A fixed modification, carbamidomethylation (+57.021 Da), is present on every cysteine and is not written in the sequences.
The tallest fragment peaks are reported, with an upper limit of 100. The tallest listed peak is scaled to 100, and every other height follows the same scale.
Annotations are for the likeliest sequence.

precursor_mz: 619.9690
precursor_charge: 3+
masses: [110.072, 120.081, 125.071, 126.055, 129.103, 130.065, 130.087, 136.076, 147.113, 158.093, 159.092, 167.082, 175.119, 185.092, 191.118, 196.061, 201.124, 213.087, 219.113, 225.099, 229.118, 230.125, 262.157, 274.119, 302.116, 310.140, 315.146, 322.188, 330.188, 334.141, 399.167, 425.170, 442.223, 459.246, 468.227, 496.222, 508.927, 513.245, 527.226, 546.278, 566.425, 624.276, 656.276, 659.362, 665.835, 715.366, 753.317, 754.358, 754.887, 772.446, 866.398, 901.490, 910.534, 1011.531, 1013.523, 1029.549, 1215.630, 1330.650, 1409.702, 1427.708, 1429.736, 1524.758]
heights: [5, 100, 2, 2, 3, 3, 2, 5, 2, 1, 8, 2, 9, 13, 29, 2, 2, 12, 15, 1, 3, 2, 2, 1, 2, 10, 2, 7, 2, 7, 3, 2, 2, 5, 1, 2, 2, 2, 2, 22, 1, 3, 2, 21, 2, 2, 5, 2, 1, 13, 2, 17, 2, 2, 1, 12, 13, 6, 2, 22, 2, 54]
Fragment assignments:
* 175.119 = y1 +R
* 322.188 = y2 +F
* 459.246 = y3 +H
* 230.125 = y3²⁺
* 546.278 = y4 +S
* 659.362 = y5 +L
* 330.188 = y5²⁺
* 772.446 = y6 +I
* 901.490 = y7 +E
* 1029.549 = y8 +Q
* 1215.630 = y9 +W
* 1330.650 = y10 +D
* 665.835 = y10²⁺
* 1427.708 = y11 +P
* 1524.758 = y12 +P
* 508.927 = y12³⁺
* 219.113 = b2 +FA
* 334.141 = b3 +D
* 158.093 = y1-NH3
* 442.223 = y3-NH3
* 1011.531 = y8-H2O
* 1409.702 = y11-H2O
* 191.118 = a2
* 185.092 = internal DP-CO
* 201.124 = internal LS
* 213.087 = internal DP
* 225.099 = internal SH
* 274.119 = internal DW-CO
* 302.116 = internal DW
* 310.140 = internal DPP
* 315.146 = internal WQ
* 399.167 = internal PDW
* 425.170 = internal DPPD
* 496.222 = internal PPDW
* 527.226 = internal PDWQ
* 624.276 = internal PPDWQ
* 753.317 = internal PPDWQE
* 110.072 = imm. H
* 120.081 = imm. F
* 159.092 = imm. W
Candidates:
1. FADPPDWQEILSHFR, probability 0.99
Calculated monoisotopic mass: 1856.8846 Da
Precursor mass error: +0.3 ppm
Matched intensity: 91%
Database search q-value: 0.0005
Order taken from the database: F1-A2

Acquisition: The study covers Spodoptera frugiperda and Trichoplusia ni. The sample: strain: Sf21; material: cells; extract: tryptic peptides, high pH reversed-phase prefractionated; method: MaxQuant Andromeda peak list, HCD FTMS. Digestion enzyme: trypsin. Note that fragments of known charge are reported as if singly charged.